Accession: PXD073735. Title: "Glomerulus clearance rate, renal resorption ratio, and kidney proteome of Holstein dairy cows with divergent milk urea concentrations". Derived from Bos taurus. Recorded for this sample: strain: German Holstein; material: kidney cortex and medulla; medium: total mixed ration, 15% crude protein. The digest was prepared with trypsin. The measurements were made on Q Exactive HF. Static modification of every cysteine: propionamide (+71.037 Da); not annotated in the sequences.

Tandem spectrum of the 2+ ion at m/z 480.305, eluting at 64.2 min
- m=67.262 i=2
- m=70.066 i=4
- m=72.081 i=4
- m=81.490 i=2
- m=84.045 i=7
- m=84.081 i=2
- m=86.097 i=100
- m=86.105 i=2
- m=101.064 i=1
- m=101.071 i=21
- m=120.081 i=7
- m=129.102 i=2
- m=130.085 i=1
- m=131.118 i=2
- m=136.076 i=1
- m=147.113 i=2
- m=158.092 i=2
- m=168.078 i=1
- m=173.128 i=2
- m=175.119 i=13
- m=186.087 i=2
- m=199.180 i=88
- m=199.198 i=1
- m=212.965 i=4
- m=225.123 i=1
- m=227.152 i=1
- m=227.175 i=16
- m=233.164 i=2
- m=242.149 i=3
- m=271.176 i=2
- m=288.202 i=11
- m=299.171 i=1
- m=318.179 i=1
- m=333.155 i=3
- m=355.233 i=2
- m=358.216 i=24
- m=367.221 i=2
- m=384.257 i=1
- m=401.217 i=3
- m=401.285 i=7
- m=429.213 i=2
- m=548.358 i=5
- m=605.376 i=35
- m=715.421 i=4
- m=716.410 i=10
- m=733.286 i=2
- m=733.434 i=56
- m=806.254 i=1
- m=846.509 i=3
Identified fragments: [(175.12, "y1"), (288.20, "y2"), (401.29, "y3"), (548.36, "y4"), (605.38, "y5"), (733.43, "y6"), (367.22, "y6++"), (227.18, "b2"), (355.23, "b3"), (158.09, "y1-NH3"), (271.18, "y2-NH3"), (384.26, "y3-NH3"), (716.41, "y6-NH3"), (199.18, "a2"), (186.09, "int QG"), (242.15, "int IQ"), (299.17, "int IQG"), (318.18, "int GFI"), (333.16, "int QGF"), (84.05, "Imm-Q-NH3"), (86.10, "Imm-L/I"), (101.07, "Imm-Q"), (120.08, "Imm-F")]
Best match: LIQGFILR
Probability correct: 99%
Calculated mass: 958.5964 Da; Explained intensity: 84%; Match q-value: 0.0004; From protein: Unconventional myosin-Ic (MYO1C, Q27966); Organism: Bos taurus; Residues the ladder does not order: none